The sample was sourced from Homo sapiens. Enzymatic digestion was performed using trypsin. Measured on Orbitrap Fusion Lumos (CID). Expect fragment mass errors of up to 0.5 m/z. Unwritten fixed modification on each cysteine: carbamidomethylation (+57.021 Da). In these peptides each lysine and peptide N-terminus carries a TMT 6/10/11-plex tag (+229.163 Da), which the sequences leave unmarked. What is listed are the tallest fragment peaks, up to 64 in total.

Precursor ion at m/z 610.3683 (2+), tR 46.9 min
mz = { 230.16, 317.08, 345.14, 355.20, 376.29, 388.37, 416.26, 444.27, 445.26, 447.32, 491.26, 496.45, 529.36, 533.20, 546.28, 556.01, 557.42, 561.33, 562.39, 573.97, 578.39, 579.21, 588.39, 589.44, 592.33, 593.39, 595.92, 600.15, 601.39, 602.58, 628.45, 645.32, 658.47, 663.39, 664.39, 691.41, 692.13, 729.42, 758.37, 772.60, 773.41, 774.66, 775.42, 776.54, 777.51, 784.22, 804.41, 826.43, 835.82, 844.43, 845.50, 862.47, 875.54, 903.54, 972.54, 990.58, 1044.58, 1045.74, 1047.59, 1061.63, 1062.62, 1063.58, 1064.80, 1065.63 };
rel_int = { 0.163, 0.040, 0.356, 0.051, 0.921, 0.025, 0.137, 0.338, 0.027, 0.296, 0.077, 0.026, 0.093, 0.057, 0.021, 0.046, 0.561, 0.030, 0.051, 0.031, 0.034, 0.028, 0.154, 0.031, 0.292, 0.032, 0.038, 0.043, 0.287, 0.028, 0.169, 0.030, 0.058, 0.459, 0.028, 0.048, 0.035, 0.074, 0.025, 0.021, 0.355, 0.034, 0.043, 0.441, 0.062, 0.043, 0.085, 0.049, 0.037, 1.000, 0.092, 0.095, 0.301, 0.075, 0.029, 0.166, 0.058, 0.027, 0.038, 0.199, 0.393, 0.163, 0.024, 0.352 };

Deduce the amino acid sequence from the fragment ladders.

The neutral mass calculated from the precursor m/z 610.3683 and charge 2+ is 1218.722 Da.

y fragments, read from the C-terminus, starting with one water and one proton (19.018):
y1 376.29: +357.27 = K(+229.16)
y2 491.26: +114.97 = D
y3 592.33: +101.07 = T
y4 663.39: +71.06 = A
y5 776.54: +113.15 = L/I
y6 875.54: +99.00 = V
Going from the last y ion to the whole peptide (MH+): 344.19 = D with the terminal +229.16

From the N-terminus, the b series, with one proton (1.007) as its origin:
b1 345.14: +344.13 = D with the terminal +229.16
b2 444.27: +99.13 = V
b3 557.42: +113.15 = L/I
b4 628.45: +71.03 = A
b5 729.42: +100.97 = T
b6 844.43: +115.01 = D
Remainder from the last b ion to MH+ minus water: 357.29 = K(+229.16)

The matched sequence, DVIATDK, has a theoretical mass of 1218.723 Da. Caveat: nothing in these steps tells L from I.

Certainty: high
Peak labels:
b6 844.43
y1 376.29
b3 557.42
y4 663.39
y5 776.54
b1 345.14
b2 444.27
y6 875.54
y3 592.33
precursor-H2O^2 601.39
b4 628.45
a2 416.26
a3 529.36
b6+i 845.50
y2 491.26
b5 729.42
y5+i 777.51
b6-H2O 826.43
y3+i 593.39
y4-H2O 645.32
y4+i 664.39
b2+i 445.26
y5-H2O 758.37